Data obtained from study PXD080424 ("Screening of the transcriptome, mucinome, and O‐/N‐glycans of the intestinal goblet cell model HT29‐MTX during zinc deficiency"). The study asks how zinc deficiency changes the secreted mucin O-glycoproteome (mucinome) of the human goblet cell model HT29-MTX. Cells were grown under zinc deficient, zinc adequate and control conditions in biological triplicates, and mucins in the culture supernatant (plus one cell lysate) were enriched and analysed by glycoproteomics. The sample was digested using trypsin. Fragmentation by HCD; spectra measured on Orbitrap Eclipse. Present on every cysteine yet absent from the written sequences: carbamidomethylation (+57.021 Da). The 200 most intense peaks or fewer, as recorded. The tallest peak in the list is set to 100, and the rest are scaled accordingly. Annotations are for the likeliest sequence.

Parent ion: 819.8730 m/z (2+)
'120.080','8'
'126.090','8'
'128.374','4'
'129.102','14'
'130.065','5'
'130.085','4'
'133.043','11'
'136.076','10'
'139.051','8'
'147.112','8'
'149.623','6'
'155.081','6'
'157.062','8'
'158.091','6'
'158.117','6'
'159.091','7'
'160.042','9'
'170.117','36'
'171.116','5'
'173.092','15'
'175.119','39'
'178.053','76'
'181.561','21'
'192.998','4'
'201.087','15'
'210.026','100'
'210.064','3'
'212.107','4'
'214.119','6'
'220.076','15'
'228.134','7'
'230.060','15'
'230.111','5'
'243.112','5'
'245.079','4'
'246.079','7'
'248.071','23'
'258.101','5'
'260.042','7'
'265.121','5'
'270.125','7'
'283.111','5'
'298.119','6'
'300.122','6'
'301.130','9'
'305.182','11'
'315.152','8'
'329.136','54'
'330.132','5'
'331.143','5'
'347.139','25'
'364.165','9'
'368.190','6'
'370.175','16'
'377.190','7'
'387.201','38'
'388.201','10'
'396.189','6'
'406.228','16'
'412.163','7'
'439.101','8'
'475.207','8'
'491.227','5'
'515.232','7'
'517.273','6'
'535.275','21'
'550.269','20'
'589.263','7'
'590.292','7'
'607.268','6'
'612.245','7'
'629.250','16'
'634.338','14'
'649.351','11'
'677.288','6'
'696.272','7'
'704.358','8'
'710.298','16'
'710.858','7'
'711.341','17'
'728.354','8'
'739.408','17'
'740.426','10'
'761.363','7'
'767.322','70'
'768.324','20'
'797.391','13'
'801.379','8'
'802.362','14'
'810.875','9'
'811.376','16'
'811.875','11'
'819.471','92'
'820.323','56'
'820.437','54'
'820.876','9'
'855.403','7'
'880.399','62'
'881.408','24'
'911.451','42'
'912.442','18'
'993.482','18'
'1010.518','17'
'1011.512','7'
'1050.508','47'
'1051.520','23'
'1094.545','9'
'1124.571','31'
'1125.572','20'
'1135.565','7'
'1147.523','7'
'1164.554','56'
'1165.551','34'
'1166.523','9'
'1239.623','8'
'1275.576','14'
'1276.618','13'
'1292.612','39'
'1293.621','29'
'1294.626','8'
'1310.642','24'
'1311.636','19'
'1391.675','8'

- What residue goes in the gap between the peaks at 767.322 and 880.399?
  The step is 113.077; leucine or isoleucine (L/I) has residue mass 113.084 and matches it.

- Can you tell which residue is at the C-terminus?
  R, arginine.

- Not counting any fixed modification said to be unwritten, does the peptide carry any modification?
  No, nothing to report.

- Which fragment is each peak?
  175.119 is y1 +R, 387.201 is y3 +PD, 550.269 is y4 +Y, 710.298 is y5 +C, 767.322 is y6 +G, 880.399 is y7 +L, 993.482 is y8 +L, 1050.508 is y9 +G, 1164.554 is y10 +N, 1292.612 is y11 +Q, 1391.675 is y12 +V, 248.071 is b2 +CS, 347.139 is b3 +V, 475.207 is b4 +Q, 158.091 is y1-NH3, 370.175 is y3-NH3, 1147.523 is y10-NH3, 1275.576 is y11-NH3, 230.060 is b2-H2O, 855.403 is b8-NH3, 911.451 is b9-H2O, 912.442 is b9-NH3, 133.043 is a1, 220.076 is a2, 810.875 is p-H2O^2+, 811.376 is p-NH3^2+, 228.134 is internal VQ, 243.112 is internal QN, 331.143 is internal LGC, 136.076 is Imm-Y, 388.201 is y3 M+1, 768.324 is y6 M+1, 811.875 is p-NH3^2+ M+1, 881.408 is y7 M+1, 1051.520 is y9 M+1, 1165.551 is y10 M+1, 1293.621 is y11 M+1, 1294.626 is y11 M+2

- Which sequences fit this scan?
  CSVQNGLLGCYPDR
How sure: secure
Close rivals: none found